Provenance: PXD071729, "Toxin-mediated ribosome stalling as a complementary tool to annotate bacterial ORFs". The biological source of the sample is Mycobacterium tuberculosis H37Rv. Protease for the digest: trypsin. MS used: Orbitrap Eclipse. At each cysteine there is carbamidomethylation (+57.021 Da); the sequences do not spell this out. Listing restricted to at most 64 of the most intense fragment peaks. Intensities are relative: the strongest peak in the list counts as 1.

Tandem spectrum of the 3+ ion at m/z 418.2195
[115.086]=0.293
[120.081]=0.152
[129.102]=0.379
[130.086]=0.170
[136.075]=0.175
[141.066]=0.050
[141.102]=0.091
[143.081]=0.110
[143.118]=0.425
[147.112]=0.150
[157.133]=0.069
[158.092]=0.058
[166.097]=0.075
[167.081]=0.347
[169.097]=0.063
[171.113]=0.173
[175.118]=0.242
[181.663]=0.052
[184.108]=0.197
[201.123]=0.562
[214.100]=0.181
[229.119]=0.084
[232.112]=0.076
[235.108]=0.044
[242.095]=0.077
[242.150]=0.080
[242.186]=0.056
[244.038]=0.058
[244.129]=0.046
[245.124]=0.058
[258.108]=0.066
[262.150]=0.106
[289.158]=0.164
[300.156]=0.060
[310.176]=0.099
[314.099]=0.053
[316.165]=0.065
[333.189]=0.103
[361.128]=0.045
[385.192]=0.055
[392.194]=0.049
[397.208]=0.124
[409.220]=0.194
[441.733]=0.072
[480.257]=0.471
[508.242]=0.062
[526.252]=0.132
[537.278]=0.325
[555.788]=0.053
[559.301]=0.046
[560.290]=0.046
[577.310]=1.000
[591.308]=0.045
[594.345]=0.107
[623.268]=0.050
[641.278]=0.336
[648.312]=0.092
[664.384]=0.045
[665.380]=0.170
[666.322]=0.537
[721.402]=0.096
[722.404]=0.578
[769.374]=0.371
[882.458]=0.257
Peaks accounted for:
a2 115.086
y1-H2O 129.102
y1-NH3 130.086
Imm-Y 136.075
b2 143.081
y1 147.112
b3 258.108
y2 310.176
y6^2 385.192
y3 397.208
y7^2 441.733
y4-H2O 508.242
y4 526.252
y9^2 555.788
y10^2 591.308
y5-H2O 623.268
y5 641.278
y6 769.374
y7 882.458
Best match: AADILKDESYK
Estimated confidence: secure
Modified residues: none; Calculated monoisotopic mass: 1251.6347 Da; Precursor mass error: +1.6 ppm; Share of listed intensity explained: 28%; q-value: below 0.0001; Protein match: Universal stress protein Rv1636 (Rv1636, P9WFC9); Location: 49-59; Protein's organism: Mycobacterium tuberculosis; Order taken from the database: none
Likely also present: GIEGFASR/2 at m/z 418.72, with b2 171.113, y1 175.118, y2 262.150, b3 300.156, y3 333.189, y4 480.257, y5 537.278, y6 666.322